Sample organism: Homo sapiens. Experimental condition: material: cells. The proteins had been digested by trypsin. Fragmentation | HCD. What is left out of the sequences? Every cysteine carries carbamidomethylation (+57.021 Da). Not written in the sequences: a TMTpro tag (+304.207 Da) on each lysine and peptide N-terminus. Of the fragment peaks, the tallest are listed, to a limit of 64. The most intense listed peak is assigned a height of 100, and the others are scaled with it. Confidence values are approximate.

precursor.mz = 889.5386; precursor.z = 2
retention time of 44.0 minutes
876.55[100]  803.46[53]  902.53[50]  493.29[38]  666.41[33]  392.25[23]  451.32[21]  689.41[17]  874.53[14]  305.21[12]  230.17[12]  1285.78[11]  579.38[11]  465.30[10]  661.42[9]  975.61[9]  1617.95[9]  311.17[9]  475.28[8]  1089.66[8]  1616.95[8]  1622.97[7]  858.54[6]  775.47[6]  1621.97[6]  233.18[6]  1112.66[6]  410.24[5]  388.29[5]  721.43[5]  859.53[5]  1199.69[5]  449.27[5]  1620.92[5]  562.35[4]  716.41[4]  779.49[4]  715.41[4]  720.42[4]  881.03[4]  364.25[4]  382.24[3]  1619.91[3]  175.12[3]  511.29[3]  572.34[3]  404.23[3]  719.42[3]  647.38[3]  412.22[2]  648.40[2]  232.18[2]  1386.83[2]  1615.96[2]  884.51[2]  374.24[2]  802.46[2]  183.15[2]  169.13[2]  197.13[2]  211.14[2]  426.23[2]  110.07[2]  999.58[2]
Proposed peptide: STPVNVPISQK, probability 99%
Modified residues: only the fixed ones
Error: +1.8 ppm
Cleavages seen: 9 of 10
From protein: Programmed cell death 6-interacting protein (PDCD6IP, Q8WUM4)
Species: Homo sapiens
Order not fixed by the main ion series: P3-V4
Fragment matches: 169.13 = internal-PV-CO; 183.15 = internal-PI-CO; 197.13 = internal-PV; 211.14 = internal-PI; 305.21 = cleaved tag; 311.17 = internal-PVN; 364.25 = a1; 392.25 = b1; 410.24 = internal-PVNV; 412.22 = internal-TPVN; 426.23 = internal-PISQ; 451.32 = y1; 465.30 = a2; 475.28 = b2-H2O; 493.29 = b2; 562.35 = a3; 572.34 = b3-H2O; 579.38 = y2; 648.40 = y3-H2O; 661.42 = a4; 666.41 = y3; 689.41 = b4; 775.47 = a5; 779.49 = y4; 803.46 = b5; 858.54 = y5-H2O; 859.53 = y5-NH3; 874.53 = a6; 876.55 = y5; 881.03 = p-NH3(2+); 884.51 = b6-H2O; 902.53 = b6; 975.61 = y6; 999.58 = b7; 1089.66 = y7; 1112.66 = b8; 1199.69 = b9; 1285.78 = y9; 1386.83 = y10